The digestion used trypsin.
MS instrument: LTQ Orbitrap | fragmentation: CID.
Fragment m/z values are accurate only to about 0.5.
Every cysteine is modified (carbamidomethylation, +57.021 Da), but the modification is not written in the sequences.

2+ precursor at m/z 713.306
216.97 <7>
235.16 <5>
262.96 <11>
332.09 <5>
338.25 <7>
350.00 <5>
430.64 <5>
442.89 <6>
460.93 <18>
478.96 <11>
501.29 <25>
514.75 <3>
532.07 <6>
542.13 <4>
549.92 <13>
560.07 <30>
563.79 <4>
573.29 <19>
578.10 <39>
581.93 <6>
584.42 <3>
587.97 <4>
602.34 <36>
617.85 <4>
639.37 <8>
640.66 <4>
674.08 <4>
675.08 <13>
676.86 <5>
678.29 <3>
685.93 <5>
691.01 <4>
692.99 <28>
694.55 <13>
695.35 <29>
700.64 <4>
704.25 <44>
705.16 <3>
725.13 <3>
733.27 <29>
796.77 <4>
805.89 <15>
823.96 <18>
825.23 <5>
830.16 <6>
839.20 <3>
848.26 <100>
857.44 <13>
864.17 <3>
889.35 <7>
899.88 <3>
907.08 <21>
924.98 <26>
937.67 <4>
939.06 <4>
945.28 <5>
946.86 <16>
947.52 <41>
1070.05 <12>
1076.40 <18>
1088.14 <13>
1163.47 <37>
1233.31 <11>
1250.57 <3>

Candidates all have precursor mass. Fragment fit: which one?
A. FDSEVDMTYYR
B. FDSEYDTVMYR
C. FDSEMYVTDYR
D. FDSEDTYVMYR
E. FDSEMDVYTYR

A = FDSEVDMTYYR. Count the b and y ions that match: 18 for A, 10 for B, 10 for C, 11 for D and 13 for E.

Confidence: 0.99
Annotation:
a2: 235.16
b2: 262.96
b3-18: 332.09
y2: 338.25
b3: 350.00
b4-18: 460.93
b4: 478.96
y3: 501.29
b5-18: 560.07
y9-18^2: 573.29
b5: 578.10
y4: 602.34
b6-18: 675.08
b6: 692.99
precursor-18^2: 704.25
y5: 733.27
y6-18: 830.16
y6: 848.26
b8-18: 907.08
y7: 947.52
y8: 1076.40
b9: 1088.14
y9: 1163.47
b10-18: 1233.31